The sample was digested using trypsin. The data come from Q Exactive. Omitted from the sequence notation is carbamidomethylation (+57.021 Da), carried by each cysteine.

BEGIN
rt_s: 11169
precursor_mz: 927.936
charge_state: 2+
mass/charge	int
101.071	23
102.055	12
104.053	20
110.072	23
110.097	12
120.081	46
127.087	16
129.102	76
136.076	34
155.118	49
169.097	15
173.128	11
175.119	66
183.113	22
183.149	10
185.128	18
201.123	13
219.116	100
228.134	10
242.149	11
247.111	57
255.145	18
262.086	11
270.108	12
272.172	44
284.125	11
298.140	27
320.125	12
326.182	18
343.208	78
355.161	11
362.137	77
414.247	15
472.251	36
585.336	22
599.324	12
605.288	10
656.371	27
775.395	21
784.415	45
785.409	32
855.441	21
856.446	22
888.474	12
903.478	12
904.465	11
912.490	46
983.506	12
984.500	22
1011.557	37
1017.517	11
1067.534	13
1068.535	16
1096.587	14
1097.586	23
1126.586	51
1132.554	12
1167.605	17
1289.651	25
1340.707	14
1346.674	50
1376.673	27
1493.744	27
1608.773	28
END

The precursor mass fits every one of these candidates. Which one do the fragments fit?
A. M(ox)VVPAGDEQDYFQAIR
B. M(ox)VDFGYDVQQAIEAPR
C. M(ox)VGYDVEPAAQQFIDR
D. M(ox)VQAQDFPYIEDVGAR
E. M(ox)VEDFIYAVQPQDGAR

B

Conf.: firm, 99%
Labelled peaks: 101.071 Imm-Q, 102.055 Imm-E, 104.053 Imm-M, 120.081 Imm-F, 136.076 Imm-Y, 169.097 int AP, 175.119 y1, 183.113 b2-CH4SO, 185.128 int AI, 219.116 a2, 228.134 int VQ, 247.111 b2, 255.145 y2-NH3, 272.172 y2, 298.140 b3-CH4SO, 320.125 int DFG, 326.182 y3-NH3, 343.208 y3, 362.137 b3, 472.251 y4, 585.336 y5, 656.371 y6, 912.490 y8, 1011.557 y9, 1126.586 y10, 1289.651 y11, 1346.674 y12, 1493.744 y13, 1608.773 y14
Looks chimeric with: M(ox)SMNPFDEIAVEEATR, charge 2, m/z 928.41; its peaks: 605.288 y5, 775.395 y7, 888.474 y8, 1017.517 y9, 1132.554 y10, 1376.673 y12